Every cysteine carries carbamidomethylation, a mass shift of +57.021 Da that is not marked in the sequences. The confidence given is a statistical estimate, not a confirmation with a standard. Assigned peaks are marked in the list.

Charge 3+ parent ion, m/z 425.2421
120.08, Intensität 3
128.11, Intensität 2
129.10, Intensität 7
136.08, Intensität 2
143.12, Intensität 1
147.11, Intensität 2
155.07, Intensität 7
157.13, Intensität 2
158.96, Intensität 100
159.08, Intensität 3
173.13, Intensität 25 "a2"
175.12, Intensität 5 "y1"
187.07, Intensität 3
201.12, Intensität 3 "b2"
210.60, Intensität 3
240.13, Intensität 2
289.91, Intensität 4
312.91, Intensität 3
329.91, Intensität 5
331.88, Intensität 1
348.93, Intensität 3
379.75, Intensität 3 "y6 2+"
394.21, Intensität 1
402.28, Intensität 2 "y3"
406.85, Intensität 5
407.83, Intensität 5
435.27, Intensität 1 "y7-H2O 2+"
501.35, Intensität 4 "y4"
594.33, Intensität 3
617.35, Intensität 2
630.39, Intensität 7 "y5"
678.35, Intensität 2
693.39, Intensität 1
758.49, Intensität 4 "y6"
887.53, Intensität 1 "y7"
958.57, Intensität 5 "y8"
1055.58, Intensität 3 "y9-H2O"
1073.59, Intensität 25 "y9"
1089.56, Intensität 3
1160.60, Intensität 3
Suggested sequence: SIDAEKEVVKR - 99%
Mods: none; Error: +0.6 ppm; Cleavages seen: 8 of 10; Organism: Candidatus Nitrosocaldus

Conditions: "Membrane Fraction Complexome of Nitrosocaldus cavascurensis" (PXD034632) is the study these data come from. Sample: Candidatus Nitrosocaldus cavascurensis. Experimental condition: material: cell membrane fraction; medium: freshwater medium with 1 mM ammonium chloride and 1 mM pyruvate; setting: bioreactor batch culture at 68 °C, pH 7.0; extract: n-dodecyl-beta-D-maltoside solubilized membrane proteins, blue-native PAGE gel bands. Digestion protease: trypsin. The peptides were measured on Q Exactive HF. Fragment m/z values are singly charged equivalents where a charge could be assigned, and as recorded otherwise.